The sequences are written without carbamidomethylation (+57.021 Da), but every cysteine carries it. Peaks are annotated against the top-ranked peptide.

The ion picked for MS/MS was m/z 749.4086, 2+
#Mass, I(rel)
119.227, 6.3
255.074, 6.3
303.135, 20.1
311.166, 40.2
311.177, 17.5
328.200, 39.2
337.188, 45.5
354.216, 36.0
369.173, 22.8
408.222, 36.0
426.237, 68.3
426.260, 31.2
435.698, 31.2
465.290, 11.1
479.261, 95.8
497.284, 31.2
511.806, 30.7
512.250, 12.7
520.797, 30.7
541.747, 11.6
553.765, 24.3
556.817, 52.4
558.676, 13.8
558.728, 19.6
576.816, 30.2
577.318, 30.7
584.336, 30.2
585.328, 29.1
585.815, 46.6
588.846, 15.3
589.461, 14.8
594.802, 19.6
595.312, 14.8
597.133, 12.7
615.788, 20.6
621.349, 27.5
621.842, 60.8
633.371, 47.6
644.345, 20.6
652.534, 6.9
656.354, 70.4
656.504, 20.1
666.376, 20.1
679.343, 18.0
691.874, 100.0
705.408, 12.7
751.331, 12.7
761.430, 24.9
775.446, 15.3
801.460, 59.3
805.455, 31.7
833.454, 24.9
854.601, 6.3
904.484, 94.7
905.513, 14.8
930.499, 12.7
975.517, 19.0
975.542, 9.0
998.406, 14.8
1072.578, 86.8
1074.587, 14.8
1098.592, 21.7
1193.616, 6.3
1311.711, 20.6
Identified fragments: y5 = 426.24; b4 = 369.17; b9 = 833.45; b10 = 904.48; b12 = 1072.58; b13++ = 585.33; b15 = 1311.71; b15++ = 656.35; b16++ = 691.87; y13-NH3++ = 556.82; b5-H2O = 479.26; b9-H2O++ = 408.22; b13-NH3++ = 576.82; a9 = 805.46; PAPA internal = 337.19; b13-NH3++ isotope = 577.32
Top hit: AEAPKPAPAAPAPAAAP, 65%; else none of these, 35%

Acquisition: Species: Caulobacter vibrioides NA1000. The sample: strain: NA1000; medium: PYE. For digestion, trypsin was used. Instrument used: timsTOF Pro.